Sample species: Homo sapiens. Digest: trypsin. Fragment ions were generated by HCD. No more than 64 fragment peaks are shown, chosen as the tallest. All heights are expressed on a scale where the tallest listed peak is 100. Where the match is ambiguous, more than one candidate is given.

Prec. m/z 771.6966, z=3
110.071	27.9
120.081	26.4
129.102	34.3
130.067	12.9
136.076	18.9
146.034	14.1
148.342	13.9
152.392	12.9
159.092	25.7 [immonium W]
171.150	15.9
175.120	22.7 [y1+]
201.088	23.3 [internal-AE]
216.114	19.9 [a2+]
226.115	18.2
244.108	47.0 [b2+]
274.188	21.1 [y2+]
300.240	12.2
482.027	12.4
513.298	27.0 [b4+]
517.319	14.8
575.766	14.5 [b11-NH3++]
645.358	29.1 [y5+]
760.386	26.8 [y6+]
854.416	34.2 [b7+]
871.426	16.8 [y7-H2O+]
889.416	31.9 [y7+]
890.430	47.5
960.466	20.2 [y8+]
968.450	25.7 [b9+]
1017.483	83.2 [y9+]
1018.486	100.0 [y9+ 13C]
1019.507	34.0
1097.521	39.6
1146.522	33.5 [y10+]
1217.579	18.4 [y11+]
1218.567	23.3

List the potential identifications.
GWLRPEDGGQAEGAEDELEVR 0.99

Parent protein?
Appetite-regulating hormone (GHRL, Q9UBU3), residues 55 to 75.

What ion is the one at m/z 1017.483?
You are looking at y9+ at m/z 1017.483, which corresponds to the last 9 residues (GAEDELEVR), charge 1+.

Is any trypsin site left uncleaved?
No.

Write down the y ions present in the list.
y1, y2, y5, y6, y7, y8, y9, y10 and y11.